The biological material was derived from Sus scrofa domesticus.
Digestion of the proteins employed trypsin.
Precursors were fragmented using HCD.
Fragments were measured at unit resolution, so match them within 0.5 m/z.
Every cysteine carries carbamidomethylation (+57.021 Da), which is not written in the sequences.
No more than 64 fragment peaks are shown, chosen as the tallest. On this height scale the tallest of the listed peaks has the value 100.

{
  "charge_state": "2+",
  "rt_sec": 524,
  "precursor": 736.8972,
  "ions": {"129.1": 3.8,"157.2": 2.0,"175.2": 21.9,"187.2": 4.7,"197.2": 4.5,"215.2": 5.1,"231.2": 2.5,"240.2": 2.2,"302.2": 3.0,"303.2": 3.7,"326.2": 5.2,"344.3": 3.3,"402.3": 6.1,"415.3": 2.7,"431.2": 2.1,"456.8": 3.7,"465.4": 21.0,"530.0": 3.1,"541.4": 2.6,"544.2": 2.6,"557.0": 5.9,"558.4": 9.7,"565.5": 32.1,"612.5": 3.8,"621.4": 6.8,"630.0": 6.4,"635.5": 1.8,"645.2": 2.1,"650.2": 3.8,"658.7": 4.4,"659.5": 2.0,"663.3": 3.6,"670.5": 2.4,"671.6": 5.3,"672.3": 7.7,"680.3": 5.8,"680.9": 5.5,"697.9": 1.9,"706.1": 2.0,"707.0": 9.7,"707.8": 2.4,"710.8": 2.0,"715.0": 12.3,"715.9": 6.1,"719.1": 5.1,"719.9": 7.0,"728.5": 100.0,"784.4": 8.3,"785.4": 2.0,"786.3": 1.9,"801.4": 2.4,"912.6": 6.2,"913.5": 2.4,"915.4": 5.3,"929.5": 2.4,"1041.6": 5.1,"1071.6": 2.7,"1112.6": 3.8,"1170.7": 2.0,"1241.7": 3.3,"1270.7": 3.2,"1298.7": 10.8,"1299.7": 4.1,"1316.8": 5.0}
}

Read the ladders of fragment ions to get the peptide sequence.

The 2+ precursor ion, m/z 736.8972, has neutral mass 1471.780 Da.

y series | from C-terminus | start H2O + H+ (19.018):
y1 175.2: +156.2 = R
y2 303.2: +128.0 = K/Q
y3 402.3: +99.1 = V
y4 558.4: +156.1 = R
y6 801.4: +243.0 = a gap that may be D + K/Q, or E + N, or G + W, or R + S (this step gives no order)
y7 929.5: +128.1 = K/Q
Interval from the last y ion to the full peptide (MH+): 543.3 = a gap (residues unknown)

Here is the b series, read from the N-terminus and starting from a proton (1.007):
b2 215.2: +214.2 = a gap that may be D + V, or L/I + T (this step gives no order)
b3 344.3: +129.1 = E
b4 415.3: +71.0 = A
b5 544.2: +128.9 = E
b6 672.3: +128.1 = K/Q
b8 915.4: +243.1 = a gap that may be D + K/Q, or E + N, or G + W, or R + S (this step gives no order)
b9 1071.6: +156.2 = R
b10 1170.7: +99.1 = V
b11 1298.7: +128.0 = K/Q
Subtract the last b ion from the whole peptide (MH+, less water): 156.1 = R

Sequence with mass gaps: (214.2 Da)EAE(K/Q)(243.1 Da)RV(K/Q)R.

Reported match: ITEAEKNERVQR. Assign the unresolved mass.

IT weighs 214.132, for the gap of 214.2.
NE weighs 243.086, for the gap of 243.1.
Calculated mass 1471.774 Da; observed 1471.780 Da.

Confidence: 0.99
Peak assignments: {"y1": 175.2, "y2": 303.2, "y3": 402.3, "y4": 558.4, "y6": 801.4, "y7": 929.5, "y7^2": 465.4, "y8^2": 530.0, "y9^2": 565.5, "y10^2": 630.0, "b2": 215.2, "b3": 344.3, "b4": 415.3, "b5": 544.2, "b6": 672.3, "b8": 915.4, "b9": 1071.6, "b10": 1170.7, "b11": 1298.7, "y1-H2O": 157.2, "y4-NH3": 541.4, "y5-NH3": 670.5, "y6-NH3": 784.4, "y7-NH3": 912.6, "y8-NH3": 1041.6, "y9-NH3": 1112.6, "y10-NH3": 1241.7, "b2-H2O": 197.2, "b3-H2O": 326.2, "a2": 187.2, "a11": 1270.7, "y6-NH3 iso1": 785.4, "y7-NH3 iso1": 913.5, "b11 iso1": 1299.7}